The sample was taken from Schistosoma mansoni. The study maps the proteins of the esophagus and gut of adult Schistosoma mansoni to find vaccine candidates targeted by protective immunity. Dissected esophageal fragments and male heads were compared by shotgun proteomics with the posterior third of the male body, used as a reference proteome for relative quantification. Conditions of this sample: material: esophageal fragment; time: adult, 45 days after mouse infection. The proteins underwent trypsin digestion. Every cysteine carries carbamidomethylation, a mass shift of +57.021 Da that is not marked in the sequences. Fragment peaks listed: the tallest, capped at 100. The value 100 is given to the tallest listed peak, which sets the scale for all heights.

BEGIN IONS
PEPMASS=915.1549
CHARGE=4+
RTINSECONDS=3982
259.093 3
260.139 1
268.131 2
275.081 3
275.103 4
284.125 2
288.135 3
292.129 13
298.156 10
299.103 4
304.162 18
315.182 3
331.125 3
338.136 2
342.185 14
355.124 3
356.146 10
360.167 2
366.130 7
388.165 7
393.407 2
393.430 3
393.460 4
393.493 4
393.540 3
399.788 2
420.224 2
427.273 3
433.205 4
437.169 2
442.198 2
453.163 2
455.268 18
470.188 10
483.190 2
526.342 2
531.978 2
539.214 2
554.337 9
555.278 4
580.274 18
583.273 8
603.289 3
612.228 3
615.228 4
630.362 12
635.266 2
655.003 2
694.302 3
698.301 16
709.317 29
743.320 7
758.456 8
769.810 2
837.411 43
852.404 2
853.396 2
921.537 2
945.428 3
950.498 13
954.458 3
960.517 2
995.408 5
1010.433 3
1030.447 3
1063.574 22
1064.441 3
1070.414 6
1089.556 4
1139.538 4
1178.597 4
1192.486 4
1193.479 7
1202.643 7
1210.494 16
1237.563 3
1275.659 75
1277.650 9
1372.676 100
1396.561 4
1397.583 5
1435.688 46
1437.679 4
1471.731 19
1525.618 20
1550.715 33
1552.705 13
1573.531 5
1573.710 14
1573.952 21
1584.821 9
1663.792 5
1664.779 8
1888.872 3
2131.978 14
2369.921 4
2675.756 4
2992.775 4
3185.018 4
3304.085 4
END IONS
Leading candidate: WKGYSEEDNTWEPEENLDCPDLIKEFEER
Estimated probability: 99%
Molecular formula: C160H229N39O58S | Calculated monoisotopic mass: 3656.5889 Da | Mass error: +0.4 ppm | Matched intensity: 50% | Bond coverage: 16 of 28 | Residues the ladder does not order: W1-K2, G3-D8, N9-T10, W11-E12, P13-N16, E28-R29
Identified fragments:
- y2, 304.162
- y3, 433.205
- y4, 580.274
- y5, 709.317
- y6, 837.411
- y7, 950.498
- y8, 1063.574
- y9, 1178.597
- y9³⁺, 393.540
- y10, 1275.659
- y11, 1435.688
- y12, 1550.715
- y13, 1663.792
- y13³⁺, 555.278
- b2, 315.182
- b8, 995.408
- b10, 1210.494
- b12, 1525.618
- y15-H2O, 1888.872
- y15-NH3²⁺, 945.428
- b2-NH3, 298.156
- b10-H2O, 1192.486
- b10-NH3, 1193.479
- internal EE, 259.093
- internal TW-CO, 260.139
- internal TW, 288.135
- internal DNT, 331.125
- internal EPE-H2O, 338.136
- internal EPE, 356.146
- internal GYSE, 437.169
- internal PEEN, 470.188
- internal PEENL, 583.273
- internal PEENLD, 698.301
Probably mixed in: YQSDYYPIMIVPADESDKPIWSK/3 at m/z 915.78, with b2 292.129, y3 420.224, y5 630.362, y6 758.456, y8 960.517, b8 1030.447, y9 1089.556, y12 1372.676, y14 1584.821